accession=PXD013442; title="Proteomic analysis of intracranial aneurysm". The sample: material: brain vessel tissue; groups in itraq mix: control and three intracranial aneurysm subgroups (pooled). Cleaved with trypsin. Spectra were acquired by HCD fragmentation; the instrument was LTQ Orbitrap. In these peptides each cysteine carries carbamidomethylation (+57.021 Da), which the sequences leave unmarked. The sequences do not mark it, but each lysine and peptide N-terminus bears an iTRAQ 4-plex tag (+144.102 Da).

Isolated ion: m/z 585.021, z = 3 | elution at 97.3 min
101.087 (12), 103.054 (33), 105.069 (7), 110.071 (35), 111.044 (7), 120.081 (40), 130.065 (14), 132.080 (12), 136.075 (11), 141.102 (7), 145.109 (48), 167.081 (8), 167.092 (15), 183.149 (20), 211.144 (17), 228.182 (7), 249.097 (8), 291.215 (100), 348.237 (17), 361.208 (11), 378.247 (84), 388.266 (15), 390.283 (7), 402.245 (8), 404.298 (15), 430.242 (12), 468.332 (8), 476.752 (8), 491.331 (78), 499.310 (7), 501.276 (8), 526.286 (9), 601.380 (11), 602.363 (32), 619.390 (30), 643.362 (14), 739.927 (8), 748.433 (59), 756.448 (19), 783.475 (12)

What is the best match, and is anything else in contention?
IPLLSDLTHQISK (almost certain, 99%)

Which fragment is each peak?
mz,ion
110.07,imm. H
145.11,tag ion
183.15,internal-PL-CO
211.14,internal-PL
291.22,y1+
378.25,y2+
468.33,b3+
491.33,y3+
526.29,internal-PLLSD
601.38,y4-H2O+
602.36,y4-NH3+
619.39,y4+
643.36,y10++
739.93,y12-NH3++
748.43,y12++
756.45,y5+
783.48,b6+

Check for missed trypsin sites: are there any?
No missed cleavages.